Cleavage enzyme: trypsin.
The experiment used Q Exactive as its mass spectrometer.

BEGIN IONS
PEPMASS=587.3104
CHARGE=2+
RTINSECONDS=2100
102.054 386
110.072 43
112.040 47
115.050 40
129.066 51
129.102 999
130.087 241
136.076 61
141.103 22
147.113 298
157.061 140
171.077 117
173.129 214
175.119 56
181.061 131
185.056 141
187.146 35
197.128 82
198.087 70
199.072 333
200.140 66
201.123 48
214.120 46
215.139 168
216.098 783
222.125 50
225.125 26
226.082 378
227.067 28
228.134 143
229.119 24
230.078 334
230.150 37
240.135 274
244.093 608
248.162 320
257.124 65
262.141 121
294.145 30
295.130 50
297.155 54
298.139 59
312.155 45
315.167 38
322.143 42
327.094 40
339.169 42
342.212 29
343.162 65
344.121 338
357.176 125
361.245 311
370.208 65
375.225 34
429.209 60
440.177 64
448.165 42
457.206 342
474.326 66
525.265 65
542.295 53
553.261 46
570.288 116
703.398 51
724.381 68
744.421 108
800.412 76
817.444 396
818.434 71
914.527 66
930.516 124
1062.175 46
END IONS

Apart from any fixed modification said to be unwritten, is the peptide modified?
None.

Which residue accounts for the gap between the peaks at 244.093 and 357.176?
For a gap of 113.083, the match is leucine or isoleucine (L/I), with residue mass 113.084.

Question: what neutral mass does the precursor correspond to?
A neutral mass of 1172.606 Da follows from (m/z − 1.00728) × 2.

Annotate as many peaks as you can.
- y1+, 147.11
- y2+, 248.16
- y3+, 361.25
- y4+, 474.33
- y6+, 703.40
- y7+, 817.44
- y8+, 930.52
- b2+, 244.09
- b3+, 357.18
- y1-H2O+, 129.10
- y1-NH3+, 130.09
- y2-H2O+, 230.15
- y7-NH3+, 800.41
- b2-H2O+, 226.08
- b2-NH3+, 227.07
- b3-H2O+, 339.17
- a2+, 216.10
- internal IND, 343.16
- internal NDN, 344.12
- internal INDN, 457.21
- imm E, 102.05

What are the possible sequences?
NEINDNILTK 99%

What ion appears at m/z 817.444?
At m/z 817.444: y7+, corresponding to the last 7 residues (NDNILTK), charge 1+.

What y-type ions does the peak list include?
y1, y2, y3, y4, y6, y7 and y8.

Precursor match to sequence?
Referenced to the computed m/z of 587.3091, the error is +2.2 ppm.